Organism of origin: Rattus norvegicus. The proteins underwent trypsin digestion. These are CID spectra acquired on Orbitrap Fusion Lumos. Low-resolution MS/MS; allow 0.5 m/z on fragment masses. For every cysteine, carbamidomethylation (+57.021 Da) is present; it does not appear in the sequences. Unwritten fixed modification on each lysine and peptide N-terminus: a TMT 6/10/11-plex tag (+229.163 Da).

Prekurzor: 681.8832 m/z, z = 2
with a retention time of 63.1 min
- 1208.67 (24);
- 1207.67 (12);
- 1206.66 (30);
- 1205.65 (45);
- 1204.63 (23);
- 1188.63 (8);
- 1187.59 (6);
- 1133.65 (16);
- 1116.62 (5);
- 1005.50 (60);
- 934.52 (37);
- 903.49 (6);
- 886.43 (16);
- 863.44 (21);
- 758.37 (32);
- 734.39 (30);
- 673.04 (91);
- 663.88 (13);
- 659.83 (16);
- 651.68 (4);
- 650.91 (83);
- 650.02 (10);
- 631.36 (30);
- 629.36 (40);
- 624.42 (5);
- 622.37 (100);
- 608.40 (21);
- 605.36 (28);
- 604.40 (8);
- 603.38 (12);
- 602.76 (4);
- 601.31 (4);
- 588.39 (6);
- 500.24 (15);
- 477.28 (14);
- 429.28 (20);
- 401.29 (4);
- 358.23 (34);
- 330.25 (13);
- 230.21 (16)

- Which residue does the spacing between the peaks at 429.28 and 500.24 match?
  The peaks are 70.96 apart, matching alanine (A) with residue mass 71.04.

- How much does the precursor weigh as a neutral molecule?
  1361.752 Da, calculated as (m/z − 1.00728) × 2.

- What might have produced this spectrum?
  QAAEEQKT
Confidence: 99%
Also possible: n/a

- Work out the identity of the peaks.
  y2 477.28, y3 605.36, y4 734.39, y5 863.44, y6 934.52, y7 1005.50, b1 358.23, b2 429.28, b3 500.24, b4 629.36, b5 758.37, b6 886.43, b7++ 622.37, y3-NH3 588.39, a1 330.25, a2 401.29, a4 601.31, parent-H2O++ 673.04

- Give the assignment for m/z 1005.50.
  m/z 1005.50 represents y7, namely the last 7 residues (AAEEQKT), charge 1+.

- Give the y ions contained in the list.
  y2, y3, y4, y5, y6 and y7.